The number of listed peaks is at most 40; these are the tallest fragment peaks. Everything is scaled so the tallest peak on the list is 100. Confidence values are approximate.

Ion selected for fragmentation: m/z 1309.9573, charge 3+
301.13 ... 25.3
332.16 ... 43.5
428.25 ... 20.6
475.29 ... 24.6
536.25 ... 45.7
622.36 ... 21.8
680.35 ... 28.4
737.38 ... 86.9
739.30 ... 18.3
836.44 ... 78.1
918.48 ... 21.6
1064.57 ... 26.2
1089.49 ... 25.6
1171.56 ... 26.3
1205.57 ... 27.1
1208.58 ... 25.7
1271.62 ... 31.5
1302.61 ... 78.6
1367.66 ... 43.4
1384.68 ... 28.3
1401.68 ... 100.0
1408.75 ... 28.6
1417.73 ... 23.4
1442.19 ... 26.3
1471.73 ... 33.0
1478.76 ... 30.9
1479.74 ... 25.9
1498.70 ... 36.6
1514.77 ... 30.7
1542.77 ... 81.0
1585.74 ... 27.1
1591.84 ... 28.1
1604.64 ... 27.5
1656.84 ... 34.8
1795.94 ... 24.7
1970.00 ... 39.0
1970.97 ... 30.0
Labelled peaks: y4 475.29 | y5 +F 622.36 | y6 +D 737.38 | y7 +V 836.44 | y9 +EV 1064.57 | y12 +SSQ[+0.9840] 1367.66 | y13 +M 1498.70 | y27^2+ 1585.74 | b10 1171.56 | b11 +M 1302.61 | b12 +V 1401.68 | b13 +I 1514.77 | y8-NH3 918.48 | int WN 301.13
Leading candidate: VLTLTDDHEFMVIAC[+57.0215]DGIWNVMSSQ[+0.9840]EVVDFIQSK (prob. 85%)
Mods: carbamidomethylation on C15 and deamidation on Q25 | Formula: C173H267N41O57S3 | Monoisotopic mass: 3926.8417 Da | Share of listed intensity explained: 46% | Bonds covered: 12 of 33 | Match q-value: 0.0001 | Source protein: Protein phosphatase 1G (PPM1G, O15355) | Residues: 426-459 | Taxon: Homo sapiens | Measured neutral mass: 3926.850 Da | Stretches of unproven order: V1-D7, H8-F10, A14-V21, S23-Q25, E26-V27, I31-K34

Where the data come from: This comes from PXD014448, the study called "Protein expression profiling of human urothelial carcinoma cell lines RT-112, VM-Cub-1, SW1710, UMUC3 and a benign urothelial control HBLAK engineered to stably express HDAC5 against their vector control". Sampled organism(s): Homo sapiens. Conditions of this sample: strain: VM-CUB-1; material: cultured cells; genotype: HDAC5 overexpression (lentiviral); health: urothelial carcinoma; medium: DMEM GlutaMAX with 10% fetal calf serum. Cleaved with trypsin. Instrument: Q Exactive (fragmentation by HCD).